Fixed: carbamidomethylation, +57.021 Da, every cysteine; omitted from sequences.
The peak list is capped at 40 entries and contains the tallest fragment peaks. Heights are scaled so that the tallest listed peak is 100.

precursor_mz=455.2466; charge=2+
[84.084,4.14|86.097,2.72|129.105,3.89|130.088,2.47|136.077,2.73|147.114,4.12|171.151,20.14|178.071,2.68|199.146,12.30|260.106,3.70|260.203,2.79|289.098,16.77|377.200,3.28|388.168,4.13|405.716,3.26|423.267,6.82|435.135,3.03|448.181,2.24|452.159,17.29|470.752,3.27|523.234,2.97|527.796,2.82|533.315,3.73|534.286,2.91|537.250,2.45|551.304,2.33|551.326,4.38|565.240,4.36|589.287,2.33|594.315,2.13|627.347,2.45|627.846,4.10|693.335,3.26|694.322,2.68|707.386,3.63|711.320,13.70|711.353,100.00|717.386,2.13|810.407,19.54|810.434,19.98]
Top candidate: VVCQYLK
Confidence: high
Other contenders: -
Formula: C41H68N10O11S; Monoisotopic mass: 908.4790 Da; Precursor error: -0.4 ppm; Intensity explained: 67%; Bonds covered: 6 of 6; Protein: Lysosomal Pro-X carboxypeptidase (PRCP, P42785); Species: Homo sapiens; Neutral mass: 908.479 Da; Order taken from the database: none
Interpreted peaks: y5 at 711.35, a2 at 171.15, y6 at 810.41, int. CQ at 289.10, b2 at 199.15, y3 at 423.27, y4 at 551.33, int. VCQ at 388.17, y1 at 147.11, y1-H2O at 129.11, y4-H2O at 533.32, y6++ at 405.72, y4-NH3 at 534.29, y2 at 260.20, Y immonium at 136.08, L/I immonium at 86.10, y5-NH3 at 694.32, y1-NH3 at 130.09

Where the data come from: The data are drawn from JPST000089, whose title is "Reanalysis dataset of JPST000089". Taxon: Homo sapiens. Peptides were identified with three search engines combined by a search-engine-independent score at 1% false discovery rate. Runs appear to be repeated analyses of one cell line without experimental groups. Sample details: strain: TIG-120; material: dermal fibroblast cells. The digestion used trypsin. The measurements were made on TripleTOF 5600.